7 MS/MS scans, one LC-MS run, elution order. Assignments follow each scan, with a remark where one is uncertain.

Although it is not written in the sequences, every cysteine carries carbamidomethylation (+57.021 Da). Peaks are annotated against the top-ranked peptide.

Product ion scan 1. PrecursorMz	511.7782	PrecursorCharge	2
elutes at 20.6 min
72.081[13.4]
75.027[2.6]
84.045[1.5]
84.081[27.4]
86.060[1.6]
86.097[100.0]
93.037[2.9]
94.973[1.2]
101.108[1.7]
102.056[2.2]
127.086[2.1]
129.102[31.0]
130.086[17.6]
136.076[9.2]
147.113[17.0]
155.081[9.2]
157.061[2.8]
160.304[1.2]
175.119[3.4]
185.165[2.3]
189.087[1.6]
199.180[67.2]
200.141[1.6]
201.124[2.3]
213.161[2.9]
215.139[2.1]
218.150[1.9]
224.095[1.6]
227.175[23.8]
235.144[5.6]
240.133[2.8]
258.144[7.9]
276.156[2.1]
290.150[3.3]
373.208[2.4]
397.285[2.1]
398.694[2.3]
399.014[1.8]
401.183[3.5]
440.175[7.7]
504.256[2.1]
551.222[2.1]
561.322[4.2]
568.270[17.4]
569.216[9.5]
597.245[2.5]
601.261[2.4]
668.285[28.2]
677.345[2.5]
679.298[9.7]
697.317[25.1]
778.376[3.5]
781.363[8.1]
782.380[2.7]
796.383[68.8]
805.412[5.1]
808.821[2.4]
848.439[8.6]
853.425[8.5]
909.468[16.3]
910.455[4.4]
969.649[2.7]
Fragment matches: 147.113 y1 | 218.150 y2 | 568.270 y5 | 697.317 y6 | 796.383 y7 | 398.694 y7++ | 909.468 y8 | 227.175 b2 | 677.345 b6 | 805.412 b7 | 129.102 y1-H2O | 130.086 y1-NH3 | 200.141 y2-H2O | 201.124 y2-NH3 | 679.298 y6-H2O | 778.376 y7-H2O | 199.180 a2 | 185.165 int. LV-CO | 213.161 int. LV | 72.081 imm V | 84.045 imm E-H2O | 84.081 imm K-NH3 | 86.097 imm L/I | 101.108 imm K | 102.056 imm E
Best match: LLVEAEQAK + a sodium ion in place of a proton (+21.982 Da) (site open) - 90%

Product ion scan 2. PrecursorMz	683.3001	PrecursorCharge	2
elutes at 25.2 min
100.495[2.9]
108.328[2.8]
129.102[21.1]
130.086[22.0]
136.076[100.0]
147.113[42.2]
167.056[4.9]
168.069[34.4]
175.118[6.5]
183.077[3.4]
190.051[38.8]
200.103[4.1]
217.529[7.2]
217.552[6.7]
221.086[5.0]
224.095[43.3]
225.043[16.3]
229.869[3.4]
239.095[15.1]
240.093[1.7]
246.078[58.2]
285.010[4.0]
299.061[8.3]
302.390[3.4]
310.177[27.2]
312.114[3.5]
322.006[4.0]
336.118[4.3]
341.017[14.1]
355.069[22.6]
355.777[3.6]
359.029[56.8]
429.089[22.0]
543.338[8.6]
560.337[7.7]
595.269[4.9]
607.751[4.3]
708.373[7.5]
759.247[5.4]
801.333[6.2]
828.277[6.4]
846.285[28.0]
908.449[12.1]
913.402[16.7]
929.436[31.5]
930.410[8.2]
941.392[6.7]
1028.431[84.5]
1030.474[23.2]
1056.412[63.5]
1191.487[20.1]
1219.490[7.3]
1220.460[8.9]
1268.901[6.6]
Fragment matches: 147.113 y1 | 310.177 y2 | 929.436 y8 | 1030.474 y9 | 336.118 b3 | 759.247 b7 | 846.285 b8 | 1056.412 b10 | 1219.490 b11 | 129.102 y1-H2O | 130.086 y1-NH3 | 828.277 b8-H2O | 1028.431 a10 | 1191.487 a11 | 136.076 imm Y
Best match: DGYTGENSPLYK with a sodium ion in place of a proton (+21.982 Da) (unlocalised) - 90%

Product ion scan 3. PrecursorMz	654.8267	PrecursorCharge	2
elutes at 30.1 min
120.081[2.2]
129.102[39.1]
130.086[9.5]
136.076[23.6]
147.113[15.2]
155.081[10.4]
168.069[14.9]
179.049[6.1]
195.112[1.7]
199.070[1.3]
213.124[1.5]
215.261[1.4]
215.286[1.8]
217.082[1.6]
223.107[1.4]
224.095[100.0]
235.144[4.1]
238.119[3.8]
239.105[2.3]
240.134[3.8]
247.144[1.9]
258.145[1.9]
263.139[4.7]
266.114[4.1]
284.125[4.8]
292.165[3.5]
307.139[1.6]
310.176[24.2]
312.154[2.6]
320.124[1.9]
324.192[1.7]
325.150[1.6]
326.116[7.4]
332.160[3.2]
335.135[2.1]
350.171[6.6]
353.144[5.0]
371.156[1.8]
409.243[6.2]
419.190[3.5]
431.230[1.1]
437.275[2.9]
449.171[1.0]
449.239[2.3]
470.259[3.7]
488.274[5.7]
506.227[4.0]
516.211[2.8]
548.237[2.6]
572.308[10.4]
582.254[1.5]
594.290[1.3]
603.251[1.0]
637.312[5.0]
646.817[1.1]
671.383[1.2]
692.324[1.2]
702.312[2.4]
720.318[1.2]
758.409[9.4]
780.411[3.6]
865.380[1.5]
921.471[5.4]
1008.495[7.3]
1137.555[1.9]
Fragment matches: 147.113 y1 | 310.176 y2 | 409.243 y3 | 572.308 y4 | 671.383 y5 | 758.409 y6 | 921.471 y7 | 1008.495 y8 | 1137.555 y9 | 129.102 y1-H2O | 130.086 y1-NH3 | 292.165 y2-H2O | 284.125 b2-NH3 | 371.156 b3-NH3 | 720.318 b6-NH3 | 332.160 int. YSV-H2O | 350.171 int. YSV | 449.239 int. SVYV | 136.076 imm Y
Best match: (carb)-KESYSVYVYK - 90%

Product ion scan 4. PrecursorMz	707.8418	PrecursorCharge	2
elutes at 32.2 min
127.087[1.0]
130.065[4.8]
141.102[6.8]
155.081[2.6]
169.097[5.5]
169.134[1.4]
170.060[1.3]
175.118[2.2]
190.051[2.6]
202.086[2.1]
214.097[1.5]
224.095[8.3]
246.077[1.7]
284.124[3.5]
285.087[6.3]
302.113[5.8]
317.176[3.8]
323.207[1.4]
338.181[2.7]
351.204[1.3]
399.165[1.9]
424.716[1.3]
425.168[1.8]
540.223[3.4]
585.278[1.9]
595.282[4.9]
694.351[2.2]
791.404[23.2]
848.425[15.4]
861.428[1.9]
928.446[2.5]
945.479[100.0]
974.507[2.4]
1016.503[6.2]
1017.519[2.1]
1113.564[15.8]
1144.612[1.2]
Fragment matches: 175.118 y1 | 338.181 y2 | 595.282 y4 | 694.351 y5 | 791.404 y6 | 848.425 y7 | 424.716 y7++ | 945.479 y8 | 1113.564 y10 | 302.113 b2 | 399.165 b3 | 928.446 y8-NH3 | 127.087 int. PG-CO | 141.102 int. PA-CO | 155.081 int. PG | 169.097 int. PA | 284.124 int. DPA | 351.204 int. PGPV
Best match: WDPAPGPVQ(deam)QYR - 50%; WDPAPGPVQQ(deam)YR - 50%

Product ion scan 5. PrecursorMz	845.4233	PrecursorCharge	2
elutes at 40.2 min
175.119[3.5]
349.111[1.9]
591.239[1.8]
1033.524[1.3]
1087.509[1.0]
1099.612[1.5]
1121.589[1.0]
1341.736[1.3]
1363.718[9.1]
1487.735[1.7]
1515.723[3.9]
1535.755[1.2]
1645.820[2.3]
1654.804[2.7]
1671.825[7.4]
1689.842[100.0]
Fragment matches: 175.119 y1 | 1099.612 y10 | 1363.718 y12 | 1535.755 y14 | 591.239 b6 | 1087.509 b11 | 1515.723 b15 | 1487.735 a15 | 1689.842 prec
Best match: GPGDLEAPTNLVISER, carrying a sodium ion in place of a proton (+21.982 Da) at an undetermined site - 40%

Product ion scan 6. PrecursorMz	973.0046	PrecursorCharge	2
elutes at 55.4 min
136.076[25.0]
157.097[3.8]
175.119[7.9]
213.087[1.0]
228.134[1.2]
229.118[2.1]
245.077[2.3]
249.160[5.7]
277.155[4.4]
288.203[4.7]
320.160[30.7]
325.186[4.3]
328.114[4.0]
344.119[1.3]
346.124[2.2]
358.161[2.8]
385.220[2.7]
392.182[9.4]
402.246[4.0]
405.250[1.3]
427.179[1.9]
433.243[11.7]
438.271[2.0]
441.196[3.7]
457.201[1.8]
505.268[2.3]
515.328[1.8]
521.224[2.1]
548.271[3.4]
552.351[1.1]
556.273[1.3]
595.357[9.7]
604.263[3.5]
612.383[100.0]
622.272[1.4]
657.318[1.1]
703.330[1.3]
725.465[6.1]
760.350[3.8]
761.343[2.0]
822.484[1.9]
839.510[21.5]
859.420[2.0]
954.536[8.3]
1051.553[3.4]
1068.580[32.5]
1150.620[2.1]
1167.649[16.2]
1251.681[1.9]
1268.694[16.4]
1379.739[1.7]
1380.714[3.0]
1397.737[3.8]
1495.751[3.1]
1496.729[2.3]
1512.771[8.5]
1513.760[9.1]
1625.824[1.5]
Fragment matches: 175.119 y1 | 288.203 y2 | 402.246 y3 | 515.328 y4 | 612.383 y5 | 725.465 y6 | 839.510 y7 | 954.536 y8 | 1068.580 y9 | 1167.649 y10 | 1268.694 y11 | 1397.737 y12 | 1512.771 y13 | 157.097 b1 | 320.160 b2 | 433.243 b3 | 548.271 b4 | 385.220 y3-NH3 | 595.357 y5-NH3 | 822.484 y7-NH3 | 1051.553 y9-NH3 | 1150.620 y10-NH3 | 1379.739 y12-H2O | 1380.714 y12-NH3 | 1495.751 y13-NH3 | 760.350 b6-H2O | 859.420 b7-H2O | 405.250 a3 | 228.134 int. NI | 229.118 int. ID | 245.077 int. DE | 249.160 int. YI-CO | 277.155 int. YI | 325.186 int. NIP | 328.114 int. DET-H2O | 344.119 int. NDN | 346.124 int. DET | 358.161 int. IDE | 392.182 int. YID | 438.271 int. NIPL | 457.201 int. NDNI | 521.224 int. YIDE | 136.076 imm Y
Best match: (carb)-LYIDETVNDNIPLNLR - 85%

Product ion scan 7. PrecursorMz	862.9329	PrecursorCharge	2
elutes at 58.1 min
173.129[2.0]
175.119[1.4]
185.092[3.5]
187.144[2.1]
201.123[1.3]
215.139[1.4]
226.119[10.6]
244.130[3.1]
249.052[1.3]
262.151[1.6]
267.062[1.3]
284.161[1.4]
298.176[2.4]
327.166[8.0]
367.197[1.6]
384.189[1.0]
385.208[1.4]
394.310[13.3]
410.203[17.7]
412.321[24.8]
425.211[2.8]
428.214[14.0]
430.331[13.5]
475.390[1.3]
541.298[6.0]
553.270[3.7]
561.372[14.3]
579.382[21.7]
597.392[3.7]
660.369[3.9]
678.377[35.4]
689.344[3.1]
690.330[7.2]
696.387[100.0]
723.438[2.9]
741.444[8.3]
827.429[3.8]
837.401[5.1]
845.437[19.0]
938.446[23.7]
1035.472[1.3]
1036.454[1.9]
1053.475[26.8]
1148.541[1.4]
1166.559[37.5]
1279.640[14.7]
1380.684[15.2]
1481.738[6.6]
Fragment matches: 175.119 y1 | 262.151 y2 | 425.211 y3 | 553.270 y4 | 690.330 y5 | 837.401 y6 | 938.446 y7 | 1053.475 y8 | 1166.559 y9 | 1279.640 y10 | 1380.684 y11 | 1481.738 y12 | 244.130 b2 | 1035.472 y8-H2O | 1036.454 y8-NH3 | 1148.541 y9-H2O | 226.119 b2-H2O | 327.166 b3-H2O | 428.214 b4-H2O | 541.298 b5-H2O
Best match: (carb)-SITTIIDTFHQYSR - 85%

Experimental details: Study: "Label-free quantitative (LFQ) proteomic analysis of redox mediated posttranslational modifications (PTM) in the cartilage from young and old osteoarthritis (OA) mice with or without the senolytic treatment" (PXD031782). The sample under study is from Mus musculus. The study asks whether intra-articular senolytic treatment (UBX0101, a p53/MDM2 interaction inhibitor) changes oxidative post-translational modifications (advanced glycation and lipoxidation end products) and protein abundance in knee joint cartilage of young and aged mice with surgically induced osteoarthritis. Young (10 week) and aged (19 month) male mice received anterior cruciate ligament transection and then vehicle or UBX0101 injections, and cartilage proteins were analysed by label-free proteomics. Experimental condition: strain: C57BL/6; material: knee joint cartilage; health: osteoarthritis (anterior cruciate ligament transection). Protease for the digest: trypsin. Instrument for these spectra: Q Exactive HF.